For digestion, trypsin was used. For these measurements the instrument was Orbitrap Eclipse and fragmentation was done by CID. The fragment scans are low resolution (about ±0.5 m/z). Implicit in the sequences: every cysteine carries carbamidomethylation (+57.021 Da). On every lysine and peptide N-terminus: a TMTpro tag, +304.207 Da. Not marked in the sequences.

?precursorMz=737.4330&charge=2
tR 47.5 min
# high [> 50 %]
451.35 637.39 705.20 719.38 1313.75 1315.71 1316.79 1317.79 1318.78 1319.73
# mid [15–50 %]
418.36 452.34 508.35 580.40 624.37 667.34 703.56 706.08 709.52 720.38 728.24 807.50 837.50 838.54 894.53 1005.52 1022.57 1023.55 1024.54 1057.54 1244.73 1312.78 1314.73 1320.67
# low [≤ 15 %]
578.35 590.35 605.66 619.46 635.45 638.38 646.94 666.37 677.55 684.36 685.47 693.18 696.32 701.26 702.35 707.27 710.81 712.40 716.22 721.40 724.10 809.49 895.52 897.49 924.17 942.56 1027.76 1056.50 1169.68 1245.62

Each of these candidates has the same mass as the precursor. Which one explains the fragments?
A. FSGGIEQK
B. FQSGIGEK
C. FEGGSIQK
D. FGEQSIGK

Option B.

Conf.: 99%
Interpreted peaks: y1 451.35, y3 637.39, y5 807.50, y6 894.53, y7 1022.57, b3 667.34, b5 837.50, b7 1023.55, b7-18 1005.52, a5 809.49, y2 or b2 580.40, precursor-18^2 728.24, y3+i 638.38, b5+i 838.54, y6+i 895.52, b7+i 1024.54